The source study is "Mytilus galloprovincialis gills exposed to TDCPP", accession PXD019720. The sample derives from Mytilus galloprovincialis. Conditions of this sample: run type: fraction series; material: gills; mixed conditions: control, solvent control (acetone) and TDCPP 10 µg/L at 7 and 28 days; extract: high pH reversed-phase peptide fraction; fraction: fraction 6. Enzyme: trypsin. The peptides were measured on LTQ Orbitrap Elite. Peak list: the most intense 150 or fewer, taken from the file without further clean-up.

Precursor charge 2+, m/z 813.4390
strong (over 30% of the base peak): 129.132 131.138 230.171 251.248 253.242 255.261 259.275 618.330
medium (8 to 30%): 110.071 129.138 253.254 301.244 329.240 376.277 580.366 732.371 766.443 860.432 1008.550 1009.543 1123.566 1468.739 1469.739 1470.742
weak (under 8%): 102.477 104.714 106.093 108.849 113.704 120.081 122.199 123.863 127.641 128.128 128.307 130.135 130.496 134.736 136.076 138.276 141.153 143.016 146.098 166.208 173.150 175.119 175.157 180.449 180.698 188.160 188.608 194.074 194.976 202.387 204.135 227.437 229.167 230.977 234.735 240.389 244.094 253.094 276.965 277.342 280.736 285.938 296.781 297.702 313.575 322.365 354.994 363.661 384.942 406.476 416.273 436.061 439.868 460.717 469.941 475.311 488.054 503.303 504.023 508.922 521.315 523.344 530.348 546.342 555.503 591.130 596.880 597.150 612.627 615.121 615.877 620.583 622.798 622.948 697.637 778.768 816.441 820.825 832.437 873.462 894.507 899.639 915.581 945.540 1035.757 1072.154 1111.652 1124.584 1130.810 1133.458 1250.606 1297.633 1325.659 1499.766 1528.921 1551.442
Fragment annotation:
376.277: y1 +K(+229.16)
523.344: y2 +F
580.366: y3 +G
766.443: y4 +W
894.507: y5 +Q
1008.550: y6 +N
1123.566: y7 +N(+0.98)
1297.633: y9 +SS
329.240: b1 +(+229.16)-V
416.273: b2 +S
503.303: b3 +S
618.330: b4 +N(+0.98)
732.371: b5 +N
860.432: b6 +Q
1250.606: b9 +WGF
301.244: a1
475.311: a3
832.437: a6
120.081: imm. F
230.171: intact tag
128.128: tag reporter
129.132: tag reporter
129.138: tag reporter
130.135: tag reporter
131.138: tag reporter
Proposed peptides:
  (+229.16)-VSSN(+0.98)NQWGFK(+229.16) - high, 99%
Monoisotopic mass: 1624.8615 Da | Error: +1.2 ppm | Share of listed intensity explained: 38% | Backbone bonds with an ion: 9 of 9 | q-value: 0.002 | Source protein: Uncharacterized protein (MGAL_10B034270, A0A8B6H837) | Location: 77-86 | Neutral mass: 1624.863 Da | Residues whose order the peaks leave open: none